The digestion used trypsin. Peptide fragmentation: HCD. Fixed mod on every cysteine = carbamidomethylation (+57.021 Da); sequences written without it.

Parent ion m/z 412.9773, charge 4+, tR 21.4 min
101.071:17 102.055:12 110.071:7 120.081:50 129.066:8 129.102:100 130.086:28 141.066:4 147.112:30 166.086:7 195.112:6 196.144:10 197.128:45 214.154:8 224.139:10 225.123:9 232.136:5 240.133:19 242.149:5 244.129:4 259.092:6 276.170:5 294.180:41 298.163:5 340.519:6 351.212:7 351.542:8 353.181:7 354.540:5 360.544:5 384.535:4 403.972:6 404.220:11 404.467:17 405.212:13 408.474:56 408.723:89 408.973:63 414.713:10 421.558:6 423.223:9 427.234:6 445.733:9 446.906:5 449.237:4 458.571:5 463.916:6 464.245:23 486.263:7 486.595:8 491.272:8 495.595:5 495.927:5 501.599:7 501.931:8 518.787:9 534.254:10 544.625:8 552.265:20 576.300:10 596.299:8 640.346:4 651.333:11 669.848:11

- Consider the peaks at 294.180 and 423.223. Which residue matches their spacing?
  The match is glutamate (E): gap 129.043, residue mass 129.043.

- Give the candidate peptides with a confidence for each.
  QLQKDKEKVEEFK
Posterior probability: 99%
Competing matches: none close

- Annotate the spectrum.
  129.102 y1-18; 408.723 parent-17^4; 408.973 parent-17^4+i; 408.474 parent-18^4; 120.081 F immonium; 294.180 y2; 147.112 y1; 130.086 y1-17; 552.265 y4; 101.071 a1; 405.212 y3-18; 102.055 E immonium; 669.848 b11-17^2; 651.333 y5; 224.139 b2-18; 576.300 y9^2; 534.254 y4-18; 423.223 y3; 225.123 b2-17; 518.787 y8^2; 445.733 y7-18^2; 491.272 b8-17^2; 214.154 a2; 501.931 b12^3+i; 596.299 b5-17; 353.181 b3-17; 501.599 b12^3; 427.234 y10^3; 259.092 internal-EE; 276.170 y2-18; 298.163 b5-18^2; 242.149 b2; 244.129 internal-KD; 384.535 y9^3; 640.346 y10^2

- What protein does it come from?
  Structural maintenance of chromosomes protein 4 (SMC4, Q9NTJ3), residues 417 to 429.

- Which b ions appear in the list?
  b2 and b12.

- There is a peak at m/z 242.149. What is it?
  That peak, m/z 242.149, is b2: the first 2 residues (QL), charge 1+.

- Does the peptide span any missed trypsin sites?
  3, after K4, K6 and K8.